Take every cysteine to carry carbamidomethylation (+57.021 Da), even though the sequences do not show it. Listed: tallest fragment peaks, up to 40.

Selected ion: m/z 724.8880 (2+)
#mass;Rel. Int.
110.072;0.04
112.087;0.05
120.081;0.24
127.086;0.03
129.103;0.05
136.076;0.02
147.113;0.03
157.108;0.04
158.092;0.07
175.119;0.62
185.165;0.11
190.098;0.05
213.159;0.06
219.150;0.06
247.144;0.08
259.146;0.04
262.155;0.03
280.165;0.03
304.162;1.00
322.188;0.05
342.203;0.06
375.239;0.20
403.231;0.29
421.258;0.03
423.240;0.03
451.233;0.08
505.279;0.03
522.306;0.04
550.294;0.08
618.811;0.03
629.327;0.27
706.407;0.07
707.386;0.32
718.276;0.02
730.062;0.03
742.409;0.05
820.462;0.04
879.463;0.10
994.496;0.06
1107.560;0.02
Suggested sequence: LVELDHLPVEER (prob. 0.99)
Error: -3.9 ppm; Explained intensity: 58%; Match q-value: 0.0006; Source protein: fructose-bisphosphatase (LOC100833448, I1GVV8); Neutral mass: 1447.761 Da
Assigned peaks: imm. H at 110.072, imm. R-NH3 at 112.087, y1-H2O+ at 157.108, y1-NH3+ at 158.092, y1+ at 175.119, a2+ at 185.165, b2+ at 213.159, y2+ at 304.162, b3+ at 342.203, y10++ at 618.811, y5+ at 629.327, y6+ at 742.409, b7+ at 820.462, y7+ at 879.463, y8+ at 994.496, y9+ at 1107.560

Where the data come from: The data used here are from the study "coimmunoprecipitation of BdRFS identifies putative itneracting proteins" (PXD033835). Source species: Brachypodium distachyon. Recorded for this sample: material: leaf; health: healthy; extract: co-immunoprecipitation eluate, in-gel trypsin digest. Enzymatic digestion was performed using trypsin. Acquired on Q Exactive HF. Charge deconvolution was applied to those fragments whose charge was readable.